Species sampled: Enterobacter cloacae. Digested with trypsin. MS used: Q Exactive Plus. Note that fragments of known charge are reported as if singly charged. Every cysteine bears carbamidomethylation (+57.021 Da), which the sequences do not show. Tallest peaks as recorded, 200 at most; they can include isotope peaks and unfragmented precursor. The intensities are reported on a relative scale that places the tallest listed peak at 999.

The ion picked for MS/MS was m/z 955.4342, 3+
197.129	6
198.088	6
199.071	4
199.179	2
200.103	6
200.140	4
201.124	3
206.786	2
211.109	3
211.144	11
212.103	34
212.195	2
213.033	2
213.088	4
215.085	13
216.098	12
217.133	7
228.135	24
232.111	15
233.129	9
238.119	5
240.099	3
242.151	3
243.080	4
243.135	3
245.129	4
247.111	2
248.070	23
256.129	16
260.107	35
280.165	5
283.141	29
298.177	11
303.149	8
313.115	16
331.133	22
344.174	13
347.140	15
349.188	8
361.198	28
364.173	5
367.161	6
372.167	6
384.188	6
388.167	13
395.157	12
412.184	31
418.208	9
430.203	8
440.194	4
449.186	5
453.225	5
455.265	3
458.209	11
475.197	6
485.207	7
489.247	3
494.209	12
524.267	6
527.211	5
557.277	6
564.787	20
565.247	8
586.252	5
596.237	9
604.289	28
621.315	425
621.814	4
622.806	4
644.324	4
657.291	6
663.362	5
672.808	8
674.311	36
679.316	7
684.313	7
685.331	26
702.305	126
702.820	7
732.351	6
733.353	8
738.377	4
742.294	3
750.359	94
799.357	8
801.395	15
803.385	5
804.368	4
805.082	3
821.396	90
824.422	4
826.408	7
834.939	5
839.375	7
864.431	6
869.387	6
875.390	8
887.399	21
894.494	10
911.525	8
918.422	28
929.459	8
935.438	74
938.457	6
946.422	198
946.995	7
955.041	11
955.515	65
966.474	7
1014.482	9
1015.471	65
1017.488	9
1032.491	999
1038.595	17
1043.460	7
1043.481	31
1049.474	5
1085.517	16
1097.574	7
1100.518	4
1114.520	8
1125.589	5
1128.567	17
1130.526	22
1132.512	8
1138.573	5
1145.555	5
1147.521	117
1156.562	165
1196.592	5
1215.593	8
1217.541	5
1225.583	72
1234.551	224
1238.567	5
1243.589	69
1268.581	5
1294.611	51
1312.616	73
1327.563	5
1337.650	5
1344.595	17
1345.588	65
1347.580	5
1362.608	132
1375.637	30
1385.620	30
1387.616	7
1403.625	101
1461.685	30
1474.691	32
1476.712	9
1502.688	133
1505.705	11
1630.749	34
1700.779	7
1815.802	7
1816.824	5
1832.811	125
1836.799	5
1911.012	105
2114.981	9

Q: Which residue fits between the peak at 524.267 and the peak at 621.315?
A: They sit 97.048 apart, and that matches proline (P) (residue mass 97.053).

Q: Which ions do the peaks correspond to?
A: 198.088 = internal QS-18 | 200.140 = internal VQ-28 | 201.124 = internal LS | 211.144 = internal PL | 212.103 = internal PN | 213.088 = internal DP | 216.098 = internal QS | 217.133 = internal PF-28 | 228.135 = internal VQ | 232.111 = a3 | 245.129 = internal PF | 248.070 = internal SC | 260.107 = b3 | 280.165 = internal PLS-18 | 283.141 = internal PNA | 298.177 = internal PLS | 344.174 = y2-17 | 347.140 = internal SCV | 361.198 = y2 | 372.167 = internal YAH | 388.167 = internal CVQ | 412.184 = internal PNAE | 453.225 = internal AHPF | 455.265 = internal PFPL | 458.209 = internal PLSC | 475.197 = internal SCVQ | 494.209 = b5 | 524.267 = y3 | 557.277 = internal PLSCV | 565.247 = b6 | 604.289 = y4-17 | 621.315 = y4 | 672.808 = y11-18^2 | 674.311 = a7 | 685.331 = internal PLSCVQ | 702.305 = b7 | 732.351 = y5-18 | 750.359 = y5 | 799.357 = b8 | 803.385 = y6-18 | 804.368 = y6-17 | 821.396 = y6 | 935.438 = y7 | 946.422 = b9 | 1014.482 = y8-18 | 1015.471 = y8-17 | 1032.491 = y8 | 1043.481 = b10 | 1128.567 = a11 | 1147.521 = y9 | 1156.562 = b11 | 1215.593 = a12 | 1225.583 = b12-18 | 1234.551 = y10 | 1243.589 = b12 | 1344.595 = y11-18 | 1345.588 = b24^2 | 1362.608 = y11 | 1375.637 = a13 | 1385.620 = b13-18 | 1403.625 = b13 | 1461.685 = y12 | 1474.691 = a14 | 1502.688 = b14 | 1630.749 = b15 | 1815.802 = b17-17 | 1832.811 = b17

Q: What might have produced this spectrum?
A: AGMAYAHPFPLSCVQSDPNAEPYWR, 0.99

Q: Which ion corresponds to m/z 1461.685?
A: m/z 1461.685, ion y12, the last 12 residues (VQSDPNAEPYWR), charge 1+.

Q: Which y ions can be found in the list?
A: y2, y3, y4, y5, y6, y7, y8, y9, y10, y11 and y12.

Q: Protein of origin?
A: Glucose-1-phosphate adenylyltransferase (glgC, A0A7H8UC08), residues 251 to 275 (other genes whose proteins hold it: 1).